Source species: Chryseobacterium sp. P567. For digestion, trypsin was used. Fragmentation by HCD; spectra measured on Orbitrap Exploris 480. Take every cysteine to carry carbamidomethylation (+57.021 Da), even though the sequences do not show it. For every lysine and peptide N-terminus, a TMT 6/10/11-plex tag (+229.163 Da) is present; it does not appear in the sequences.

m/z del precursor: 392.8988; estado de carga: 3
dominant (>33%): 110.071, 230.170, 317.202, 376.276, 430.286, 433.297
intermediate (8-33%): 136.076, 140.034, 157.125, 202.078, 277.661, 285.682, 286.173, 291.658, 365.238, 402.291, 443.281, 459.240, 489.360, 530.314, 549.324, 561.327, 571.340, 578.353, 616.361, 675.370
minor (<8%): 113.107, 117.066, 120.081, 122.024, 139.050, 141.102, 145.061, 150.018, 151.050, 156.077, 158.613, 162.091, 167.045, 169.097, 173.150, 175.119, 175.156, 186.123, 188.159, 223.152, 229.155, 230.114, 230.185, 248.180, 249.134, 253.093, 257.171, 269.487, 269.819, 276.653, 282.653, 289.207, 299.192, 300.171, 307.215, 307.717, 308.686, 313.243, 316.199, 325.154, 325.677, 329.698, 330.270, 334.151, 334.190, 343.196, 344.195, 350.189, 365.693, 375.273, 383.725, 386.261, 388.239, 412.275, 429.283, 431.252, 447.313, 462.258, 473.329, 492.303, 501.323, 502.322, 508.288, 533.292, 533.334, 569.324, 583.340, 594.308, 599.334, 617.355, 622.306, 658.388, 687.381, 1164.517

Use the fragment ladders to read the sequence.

The neutral mass of the precursor (m/z 392.8988, 3+) is 1175.675 Da.

y series, reading in from the C-terminus, initial value water plus a proton (19.018):
y1 376.276: +357.258 = K(+229.16)
y2 433.297: +57.021 = G
y3 502.322: +69.025 = S(-18.01)
y4 616.361: +114.039 = N
End of the y ladder to MH+: 560.32 = a gap of unknown composition

Reading the b ions from the N-terminus, with a proton (1.007) as the start:
b1 317.202: +316.195 = S with the terminal +229.16
b2 430.286: +113.084 = L/I
b3 561.327: +131.041 = M
b4 675.370: +114.043 = N
Remainder from the last b ion to MH+ minus water: 483.30 = a gap of unknown composition

It matches SLMNS[Dehydrated]GK, which is 1175.674 Da by calculation. The steps do not tell L from I, so the letters chosen there are not shown by the ladders.

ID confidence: good
Assigned peaks: intact tag = 230.170, a1 = 289.207, y4-NH3++ = 300.171, y4++ = 308.686, b1 = 317.202, y5-NH3++ = 365.693, y1 = 376.276, a2 = 402.291, b2-H2O = 412.275, b2 = 430.286, y2 = 433.297, y3 = 502.322, a3 = 533.334, b3 = 561.327, y4-NH3 = 599.334, y4 = 616.361, b4 = 675.370